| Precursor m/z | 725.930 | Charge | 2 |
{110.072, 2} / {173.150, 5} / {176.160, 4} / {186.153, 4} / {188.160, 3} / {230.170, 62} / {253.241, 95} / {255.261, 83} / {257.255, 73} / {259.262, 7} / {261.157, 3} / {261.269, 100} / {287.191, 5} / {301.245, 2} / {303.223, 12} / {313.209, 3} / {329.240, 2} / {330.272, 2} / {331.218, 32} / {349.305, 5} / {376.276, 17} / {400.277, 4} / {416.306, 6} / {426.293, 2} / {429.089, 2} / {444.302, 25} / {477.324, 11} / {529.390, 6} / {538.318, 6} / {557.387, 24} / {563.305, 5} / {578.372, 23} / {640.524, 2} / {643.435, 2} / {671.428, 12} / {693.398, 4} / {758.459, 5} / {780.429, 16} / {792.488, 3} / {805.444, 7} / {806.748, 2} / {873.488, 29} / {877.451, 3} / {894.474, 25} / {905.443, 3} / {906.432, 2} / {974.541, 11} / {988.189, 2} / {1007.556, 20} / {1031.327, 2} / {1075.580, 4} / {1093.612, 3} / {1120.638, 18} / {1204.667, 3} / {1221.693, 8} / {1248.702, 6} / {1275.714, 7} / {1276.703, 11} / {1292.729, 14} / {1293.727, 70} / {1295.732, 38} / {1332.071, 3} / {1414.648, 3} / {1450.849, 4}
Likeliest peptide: (tmt)-TLLNSDTTK(tmt) (high, 99%)
Modifications: a TMT 6/10/11-plex tag on the N-terminus and a TMT 6/10/11-plex tag on K9
Chemical formula: C57[13C]8H113N13[15N]2O21
Theoretical neutral mass: 1449.8445 Da
Share of listed intensity explained: 38%
Bonds covered: 8 of 8
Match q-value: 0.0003
Protein match: Carbonic anhydrase (MGAL_10B056344, A0A8B6EJ38)
Neutral mass: 1449.845 Da
What each peak is: 376.276 y1; 477.324 y2; 578.372 y3; 693.398 y4; 780.429 y5; 894.474 y6; 1007.556 y7; 1120.638 y8; 331.218 b1; 444.302 b2; 557.387 b3; 671.428 b4; 758.459 b5; 873.488 b6; 974.541 b7; 1075.580 b8; 877.451 y6-NH3; 426.293 b2-H2O; 303.223 a1; 416.306 a2; 529.390 a3; 643.435 a4; 1450.849 precursor; 230.170 whole tag

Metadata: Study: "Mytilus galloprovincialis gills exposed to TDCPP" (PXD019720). The analysed material came from Mytilus galloprovincialis. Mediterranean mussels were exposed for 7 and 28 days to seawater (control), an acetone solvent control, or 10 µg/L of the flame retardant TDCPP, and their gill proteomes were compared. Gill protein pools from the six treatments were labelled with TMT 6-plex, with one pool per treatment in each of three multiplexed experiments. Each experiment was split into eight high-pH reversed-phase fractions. Sample conditions: run type: fraction series; material: gills; mixed conditions: control, solvent control (acetone) and TDCPP 10 µg/L at 7 and 28 days; extract: high pH reversed-phase peptide fraction; fraction: fraction 5. Proteolysis: trypsin. Spectra from LTQ Orbitrap Elite.